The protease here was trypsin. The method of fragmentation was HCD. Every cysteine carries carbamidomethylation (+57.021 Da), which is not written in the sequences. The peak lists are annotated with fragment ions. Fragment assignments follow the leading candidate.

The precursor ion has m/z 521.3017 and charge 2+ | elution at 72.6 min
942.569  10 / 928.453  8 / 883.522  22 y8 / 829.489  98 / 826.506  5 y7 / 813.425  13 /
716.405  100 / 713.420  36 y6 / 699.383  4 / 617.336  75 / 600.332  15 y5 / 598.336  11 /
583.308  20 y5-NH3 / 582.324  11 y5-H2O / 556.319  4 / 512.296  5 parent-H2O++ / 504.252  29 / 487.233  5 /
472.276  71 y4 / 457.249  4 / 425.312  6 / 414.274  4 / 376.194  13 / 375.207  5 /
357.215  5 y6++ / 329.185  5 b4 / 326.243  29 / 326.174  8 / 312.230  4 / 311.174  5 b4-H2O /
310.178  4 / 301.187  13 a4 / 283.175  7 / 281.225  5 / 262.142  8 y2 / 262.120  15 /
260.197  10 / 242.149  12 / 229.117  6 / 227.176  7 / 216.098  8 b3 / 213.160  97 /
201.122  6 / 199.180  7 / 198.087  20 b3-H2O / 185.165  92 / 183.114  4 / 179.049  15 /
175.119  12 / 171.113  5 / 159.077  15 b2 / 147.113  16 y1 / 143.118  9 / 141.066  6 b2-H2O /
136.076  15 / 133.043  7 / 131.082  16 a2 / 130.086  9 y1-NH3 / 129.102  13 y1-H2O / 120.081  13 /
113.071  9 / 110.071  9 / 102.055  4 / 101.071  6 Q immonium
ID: GTGLLQPLDK
Assignment confidence: very strong
PTMs: none
Theoretical neutral mass: 1040.5866 Da
Matched intensity: 29%
Cleavages seen: 7 of 9
Order not fixed by the main ion series: G1-T2, P7-L8